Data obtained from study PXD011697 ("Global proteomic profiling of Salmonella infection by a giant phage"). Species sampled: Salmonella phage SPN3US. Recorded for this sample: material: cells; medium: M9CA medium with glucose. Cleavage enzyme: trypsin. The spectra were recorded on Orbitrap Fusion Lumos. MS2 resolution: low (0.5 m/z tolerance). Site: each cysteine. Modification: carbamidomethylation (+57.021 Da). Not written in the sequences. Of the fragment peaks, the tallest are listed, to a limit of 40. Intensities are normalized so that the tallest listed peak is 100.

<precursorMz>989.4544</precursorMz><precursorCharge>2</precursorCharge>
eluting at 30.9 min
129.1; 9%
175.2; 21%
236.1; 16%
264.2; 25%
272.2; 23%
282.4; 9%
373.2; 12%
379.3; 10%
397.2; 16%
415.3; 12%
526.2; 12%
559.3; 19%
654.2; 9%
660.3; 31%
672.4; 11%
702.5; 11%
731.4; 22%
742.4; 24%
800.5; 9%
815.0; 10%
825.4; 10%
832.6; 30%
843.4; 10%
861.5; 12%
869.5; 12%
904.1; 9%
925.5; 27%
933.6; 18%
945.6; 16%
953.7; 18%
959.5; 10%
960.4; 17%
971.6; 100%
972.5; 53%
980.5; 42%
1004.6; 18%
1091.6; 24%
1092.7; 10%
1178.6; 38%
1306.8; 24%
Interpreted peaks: 175.2 -> y1 +R | 373.2 -> y3 +TP | 559.3 -> y5 +GE | 660.3 -> y6 +T | 731.4 -> y7 +A | 832.6 -> y8 +T | 933.6 -> y9 +T | 1004.6 -> y10 +A | 1091.6 -> y11 +S | 1178.6 -> y12 +S | 1306.8 -> y13 +Q | 904.1 -> y17(2+) | 415.3 -> b3 +(+42.01)-EKD | 672.4 -> b5 +EQ | 800.5 -> b6 +Q | 282.4 -> b2-H2O | 397.2 -> b3-H2O | 526.2 -> b4-H2O | 869.5 -> b7-H2O | 272.2 -> y2 or a2 | 654.2 -> y13(2+) or b5-H2O | 980.5 -> p-H2O(2+) | 1092.7 -> y11 iso1
Candidate: (+42.01)-EKDEQQSSATTATGETPR 85%
Mods: acetylation on the N-terminus; Molecular formula: C78H128N24O36; Monoisotopic mass: 1976.8923 Da; Precursor mass error: +1.0 ppm; Explained intensity: 53%; Order not shown by the fragments: K2-D3, E4-Q5, G14-E15, T16-P17